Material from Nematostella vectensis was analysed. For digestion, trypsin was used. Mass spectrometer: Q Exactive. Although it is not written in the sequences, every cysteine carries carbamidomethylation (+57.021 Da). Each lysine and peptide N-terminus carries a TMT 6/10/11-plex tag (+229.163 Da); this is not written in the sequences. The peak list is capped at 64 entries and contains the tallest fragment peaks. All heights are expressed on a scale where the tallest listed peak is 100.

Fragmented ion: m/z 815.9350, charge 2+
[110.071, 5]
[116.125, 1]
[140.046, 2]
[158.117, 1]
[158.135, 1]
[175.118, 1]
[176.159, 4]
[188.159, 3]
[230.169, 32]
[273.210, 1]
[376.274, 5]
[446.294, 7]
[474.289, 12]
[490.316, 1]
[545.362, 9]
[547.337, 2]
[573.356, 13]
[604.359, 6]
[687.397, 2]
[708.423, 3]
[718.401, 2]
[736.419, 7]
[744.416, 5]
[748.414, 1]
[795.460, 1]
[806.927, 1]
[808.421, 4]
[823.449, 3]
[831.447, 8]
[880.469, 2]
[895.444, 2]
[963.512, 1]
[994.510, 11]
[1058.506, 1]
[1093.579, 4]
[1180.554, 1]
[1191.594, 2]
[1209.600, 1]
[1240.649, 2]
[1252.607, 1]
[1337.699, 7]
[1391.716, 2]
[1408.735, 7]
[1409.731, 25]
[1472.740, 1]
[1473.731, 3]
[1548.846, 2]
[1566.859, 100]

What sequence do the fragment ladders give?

In neutral form, the 2+ precursor at m/z 815.9350 has a mass of 1629.855 Da.

For the y series, read from the C-terminus and start from water plus a proton (19.018):
y1 376.274: +357.256 = K(+229.16)
y2 490.316: +114.042 = N
y3 547.337: +57.021 = G
y4 604.359: +57.022 = G
y6 808.421: +204.062 = a gap that could be G + M(+15.99)
y7 895.444: +87.023 = S
y8 1058.506: +163.062 = Y
Difference between MH+ and the last y ion: 572.36 = a gap, not read here

b ions read from the N-terminal end; the starting point is a proton (1.007):
b2 474.289: +473.282 = a gap that could be F + P, or L/I + M, after taking off the terminal +229.16
b3 573.356: +99.067 = V
b4 736.419: +163.063 = Y
b5 823.449: +87.030 = S
b6 880.469: +57.020 = G

Joining the ladders at b 880.469 and y 604.359: 147.04 = M(+15.99)

The steps fix [473.282 Da]VYSGM[+15.9949]GGNK, where a mass stands for residues that they leave open.

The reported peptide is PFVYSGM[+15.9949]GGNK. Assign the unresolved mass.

473.282 = [+229.1629]-PF (calculated 473.284)
The peptide's calculated mass is 1629.859 Da.

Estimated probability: 0.99
Marked peaks:
230.17 → whole tag
376.27 → y1
446.29 → a2
474.29 → b2
490.32 → y2
545.36 → a3
547.34 → y3
573.36 → b3
604.36 → y4
687.40 → y5-CH4SO
708.42 → a4
736.42 → b4
744.42 → y6-CH4SO
795.46 → a5
806.93 → parent-H2O^2+
808.42 → y6
823.45 → b5
831.45 → y7-CH4SO
880.47 → b6
895.44 → y7
963.51 → b7-CH4SO
994.51 → y8-CH4SO
1058.51 → y8
1093.58 → y9-CH4SO
1191.59 → b10-CH4SO
1240.65 → y10-CH4SO